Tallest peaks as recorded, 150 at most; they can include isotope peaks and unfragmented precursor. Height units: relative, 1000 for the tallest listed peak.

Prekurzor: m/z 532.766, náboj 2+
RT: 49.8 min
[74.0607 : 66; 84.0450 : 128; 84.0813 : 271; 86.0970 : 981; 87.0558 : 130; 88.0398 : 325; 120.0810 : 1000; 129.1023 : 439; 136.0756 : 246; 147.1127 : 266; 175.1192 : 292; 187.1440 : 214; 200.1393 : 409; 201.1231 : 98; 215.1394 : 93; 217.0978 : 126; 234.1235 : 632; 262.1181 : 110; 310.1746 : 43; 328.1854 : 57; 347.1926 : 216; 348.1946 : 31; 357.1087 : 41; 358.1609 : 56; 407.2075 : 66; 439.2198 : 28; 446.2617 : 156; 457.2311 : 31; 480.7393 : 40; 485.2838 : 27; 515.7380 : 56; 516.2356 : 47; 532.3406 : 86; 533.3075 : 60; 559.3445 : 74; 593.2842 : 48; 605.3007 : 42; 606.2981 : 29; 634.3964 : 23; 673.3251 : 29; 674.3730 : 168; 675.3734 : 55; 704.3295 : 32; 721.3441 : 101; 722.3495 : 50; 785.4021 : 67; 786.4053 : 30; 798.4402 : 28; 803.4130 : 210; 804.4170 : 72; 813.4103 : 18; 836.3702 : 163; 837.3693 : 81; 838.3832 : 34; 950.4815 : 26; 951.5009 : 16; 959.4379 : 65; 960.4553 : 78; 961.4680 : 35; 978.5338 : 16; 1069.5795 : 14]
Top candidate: NFEDIVAEK
Conf.: 99%
Modified residues: none; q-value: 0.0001; From protein: CWF19-like protein 2 (Cwf19l2, Q8BG79); Position in protein: 246-254; Measured neutral mass: 1063.517 Da; Residues whose order the peaks leave open: A7-E8
Identified fragments: 120.0810 is imm F; 86.0970 is imm L/I; 234.1235 is a2; 129.1023 is y1-H2O; 88.0398 is imm D; 84.0813 is imm K-NH3; 147.1127 is y1; 347.1926 is y3; 803.4130 is y7; 674.3730 is y6; 446.2617 is y4; 87.0558 is a1; 84.0450 is imm E-H2O; 262.1181 is b2; 559.3445 is y5; 804.4170 is y7 iso1; 785.4021 is y7-H2O; 328.1854 is internal DIV; 358.1609 is internal EDI; 675.3734 is y6 iso1; 457.2311 is internal EDIV; 348.1946 is y3 iso1; 786.4053 is y7-H2O iso1; 950.4815 is y8

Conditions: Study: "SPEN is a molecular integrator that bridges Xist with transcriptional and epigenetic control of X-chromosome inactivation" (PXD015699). The sample comes from Mus musculus. The sample: material: nuclear extract; extract: GFP-trap immunoprecipitate. Digestion: trypsin. Tandem mass spectra were obtained on Q Exactive HF-X by means of HCD fragmentation.